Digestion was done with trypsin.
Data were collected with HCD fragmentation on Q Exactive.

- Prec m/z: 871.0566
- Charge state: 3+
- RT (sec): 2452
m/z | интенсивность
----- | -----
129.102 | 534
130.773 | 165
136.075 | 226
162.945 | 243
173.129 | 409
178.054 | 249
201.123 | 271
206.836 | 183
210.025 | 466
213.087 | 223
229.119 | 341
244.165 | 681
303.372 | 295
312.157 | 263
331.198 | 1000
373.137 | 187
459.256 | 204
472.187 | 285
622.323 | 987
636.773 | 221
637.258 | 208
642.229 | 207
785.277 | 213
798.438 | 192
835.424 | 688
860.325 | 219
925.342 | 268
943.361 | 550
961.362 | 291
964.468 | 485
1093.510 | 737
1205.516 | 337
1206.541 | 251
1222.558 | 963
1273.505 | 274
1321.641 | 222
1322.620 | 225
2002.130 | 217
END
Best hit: EKDGDDEATVETVEEENVYQSPK [0.99]
Calculated mass: 2610.1457 Da
Share of listed intensity explained: 75%
Cleavages seen: 11 of 22
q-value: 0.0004
Order not shown by the fragments: E1-A8, V10-T12, N17-V18, P22-K23
Matched peaks:
y1-H2O 129.102
immonium Y 136.075
internal TV-CO 173.129
internal TV 201.123
internal VE 229.119
y2 244.165
y3 331.198
internal EEN 373.137
y4 459.256
b9-H2O++ 472.187
y5 622.323
b12-H2O++ 636.773
b12-NH3++ 637.258
b6-H2O 642.229
y7 835.424
b8 860.325
b9-H2O 943.361
b9 961.362
y8 964.468
y9 1093.510
y10-NH3 1205.516
y10 1222.558
b12-NH3 1273.505
y11 1321.641